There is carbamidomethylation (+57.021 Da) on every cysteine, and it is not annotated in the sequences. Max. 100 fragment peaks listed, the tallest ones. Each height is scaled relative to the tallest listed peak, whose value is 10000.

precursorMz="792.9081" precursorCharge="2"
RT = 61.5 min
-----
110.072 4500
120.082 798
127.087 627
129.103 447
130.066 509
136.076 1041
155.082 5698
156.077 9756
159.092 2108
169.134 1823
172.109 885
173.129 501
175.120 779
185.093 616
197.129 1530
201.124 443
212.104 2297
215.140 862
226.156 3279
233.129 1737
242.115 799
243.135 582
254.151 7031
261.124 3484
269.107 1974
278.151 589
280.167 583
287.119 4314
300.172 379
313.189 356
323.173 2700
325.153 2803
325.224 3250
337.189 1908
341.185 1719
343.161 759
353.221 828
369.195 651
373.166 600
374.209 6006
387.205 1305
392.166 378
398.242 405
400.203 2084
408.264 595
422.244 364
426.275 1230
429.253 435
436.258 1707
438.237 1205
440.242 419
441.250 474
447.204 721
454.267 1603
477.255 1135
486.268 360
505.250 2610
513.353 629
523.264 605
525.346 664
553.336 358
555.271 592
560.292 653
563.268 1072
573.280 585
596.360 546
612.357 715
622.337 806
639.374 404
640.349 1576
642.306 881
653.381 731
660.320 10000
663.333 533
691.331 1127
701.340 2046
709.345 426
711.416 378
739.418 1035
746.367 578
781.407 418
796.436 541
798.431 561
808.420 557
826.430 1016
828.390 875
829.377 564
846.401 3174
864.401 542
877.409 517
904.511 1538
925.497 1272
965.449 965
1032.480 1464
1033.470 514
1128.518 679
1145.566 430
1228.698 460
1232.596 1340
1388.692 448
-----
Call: VPGVSLWWPYLMH (99%)
Mods: none | Elemental formula: C79H109N17O16S | Theoretical neutral mass: 1583.7959 Da | Precursor error: +3.6 ppm | Intensity explained: 67% | Measured neutral mass: 1583.802 Da | Order not fixed by the main ion series: V1-P2
Ions assigned: 156.077 (y1), 287.119 (y2), 400.203 (y3), 563.268 (y4), 660.320 (y5), 846.401 (y6), 1032.480 (y7), 1145.566 (y8), 573.280 (y8²⁺), 1232.596 (y9), 1388.692 (y11), 197.129 (b2), 254.151 (b3), 353.221 (b4), 553.336 (b6), 739.418 (b7), 925.497 (b8), 269.107 (y2-H2O), 422.244 (b5-H2O), 169.134 (a2), 226.156 (a3), 325.224 (a4), 127.087 (int(PG-CO)), 155.082 (int(PG)), 173.129 (int(SL-CO)), 201.124 (int(SL)), 233.129 (int(PY-CO)), 261.124 (int(PY)), 300.172 (int(LW)), 341.185 (int(PGVS)), 369.195 (int(SLW-H2O)), 373.166 (int(WW)), 374.209 (int(PYL)), 387.205 (int(SLW)), 447.204 (int(WPY)), 454.267 (int(PGVSL)), 505.250 (int(PYLM)), 560.292 (int(WPYL)), 640.349 (int(PGVSLW)), 110.072 (imm. H), 136.076 (imm. Y), 159.092 (imm. W)

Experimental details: The sample was obtained from Homo sapiens. The peptide ions were fragmented by HCD.